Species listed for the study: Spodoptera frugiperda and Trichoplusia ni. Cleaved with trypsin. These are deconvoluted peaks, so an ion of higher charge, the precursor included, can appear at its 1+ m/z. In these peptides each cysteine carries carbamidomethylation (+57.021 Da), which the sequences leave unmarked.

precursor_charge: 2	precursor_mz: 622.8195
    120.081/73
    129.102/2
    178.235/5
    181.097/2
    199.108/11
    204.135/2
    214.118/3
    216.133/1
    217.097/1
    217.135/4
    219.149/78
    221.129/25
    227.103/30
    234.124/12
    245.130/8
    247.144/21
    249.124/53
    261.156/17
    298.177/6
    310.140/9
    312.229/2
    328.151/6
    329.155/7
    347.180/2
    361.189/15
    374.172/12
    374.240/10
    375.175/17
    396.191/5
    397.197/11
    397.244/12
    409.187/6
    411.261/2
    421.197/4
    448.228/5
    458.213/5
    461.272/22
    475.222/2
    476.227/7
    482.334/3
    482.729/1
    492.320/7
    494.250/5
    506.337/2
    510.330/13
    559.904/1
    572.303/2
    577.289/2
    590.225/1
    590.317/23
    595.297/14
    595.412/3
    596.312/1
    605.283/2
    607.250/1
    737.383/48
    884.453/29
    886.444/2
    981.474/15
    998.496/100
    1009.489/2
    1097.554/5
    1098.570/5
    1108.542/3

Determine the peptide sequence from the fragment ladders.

With m/z 622.8195 and charge 2+, the precursor has a neutral mass of 1243.624 Da.

y ions in order from the C-terminus, measured from water plus a proton (19.018):
y2 204.135: +185.117 = tentatively G + K, order unknown
y3 261.156: +57.021 = G
y4 374.240: +113.084 = L/I
y5 461.272: +87.032 = S
y6 590.317: +129.045 = E
y7 737.383: +147.066 = F
y8 884.453: +147.070 = F
y9 998.496: +114.043 = N
Subtract the last y ion from the whole peptide (MH+): 246.14 = tentatively F + V, order unknown

b ladder from the N-terminus, baseline proton = 1.007:
b2 247.144: +246.137 = tentatively F + V, order unknown
b3 361.189: +114.045 = N

Result: <246.137>NFFESLG<185.117>, incomplete where a mass is shown. L is written for L/I.

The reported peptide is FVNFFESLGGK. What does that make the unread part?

246.137 Da is FV, whose residues add up to 246.137.
185.117 Da is GK, whose residues add up to 185.116.
Calculated mass 1243.624 Da; observed 1243.624 Da.

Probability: 0.99
Peak assignments: y2 (204.14), y3 (261.16), y4 (374.24), y5 (461.27), y6 (590.32), y7 (737.38), y8 (884.45), y9 (998.50), b2 (247.14), b3 (361.19), y1-H2O (129.10), y6-H2O (572.30), y9-NH3 (981.47), a2 (219.15), int. VN (214.12), int. NFF (409.19), imm. F (120.08)